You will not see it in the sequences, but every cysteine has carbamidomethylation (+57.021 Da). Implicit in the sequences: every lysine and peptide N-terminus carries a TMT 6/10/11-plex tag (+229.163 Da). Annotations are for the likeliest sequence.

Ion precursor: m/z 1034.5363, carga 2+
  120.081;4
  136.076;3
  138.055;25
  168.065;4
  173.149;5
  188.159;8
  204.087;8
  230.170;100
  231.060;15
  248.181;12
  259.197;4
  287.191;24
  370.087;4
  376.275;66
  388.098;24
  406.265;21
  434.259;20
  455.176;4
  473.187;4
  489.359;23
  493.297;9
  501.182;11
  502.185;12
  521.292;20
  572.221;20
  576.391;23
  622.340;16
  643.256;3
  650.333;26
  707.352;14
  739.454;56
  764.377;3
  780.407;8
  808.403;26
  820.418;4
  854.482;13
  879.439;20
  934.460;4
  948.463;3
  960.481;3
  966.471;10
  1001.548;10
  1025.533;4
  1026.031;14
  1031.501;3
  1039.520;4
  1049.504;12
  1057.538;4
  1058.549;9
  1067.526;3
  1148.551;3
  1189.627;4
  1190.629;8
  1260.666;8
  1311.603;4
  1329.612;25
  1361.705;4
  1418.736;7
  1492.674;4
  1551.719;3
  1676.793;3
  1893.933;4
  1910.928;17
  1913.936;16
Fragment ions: 376.275 y1 +K; 489.359 y2 +L; 576.391 y3 +S; 739.454 y4 +Y; 854.482 y5 +D; 1001.548 y6 +F; 1189.627 y8 +ST; 1260.666 y9 +A; 1361.705 y10 +T; 1418.736 y11 +G; 287.191 b1 +G; 434.259 b2 +F; 521.292 b3 +S; 650.333 b4 +E; 707.352 b5 +G; 808.403 b6 +T; 879.439 b7 +A; 966.471 b8 +S; 1067.526 b9 +T; 1329.612 b11 +FD; 1492.674 b12 +Y; 948.463 b8-H2O; 1049.504 b9-H2O; 1311.603 b11-H2O; 259.197 a1; 406.265 a2; 493.297 a3; 622.340 a4; 780.407 a6; 1039.520 a9; 1025.533 precursor-H2O++; 120.081 imm F; 136.076 imm Y; 230.170 cleaved tag
Proposed peptide: GFSEGTASTFDYSLK
Match confidence: 99%
Mods: only the fixed ones; Error: +0.7 ppm; Explained intensity: 70%; Cleavages seen: 14 of 14; Source protein: Intermembrane lipid transfer protein VPS13C (VPS13C, Q709C8); Protein positions: 2405-2419; Taxon: Homo sapiens; Neutral mass: 2067.058 Da

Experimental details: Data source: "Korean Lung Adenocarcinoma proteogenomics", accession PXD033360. Taxonomy: Homo sapiens. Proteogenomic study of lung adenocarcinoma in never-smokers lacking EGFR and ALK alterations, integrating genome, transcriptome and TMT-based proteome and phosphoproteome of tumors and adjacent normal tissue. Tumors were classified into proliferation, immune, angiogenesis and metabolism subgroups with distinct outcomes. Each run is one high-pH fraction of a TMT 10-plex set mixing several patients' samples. Enzymatic digestion was performed using trypsin. MS2 spectra: HCD, acquired on Q Exactive.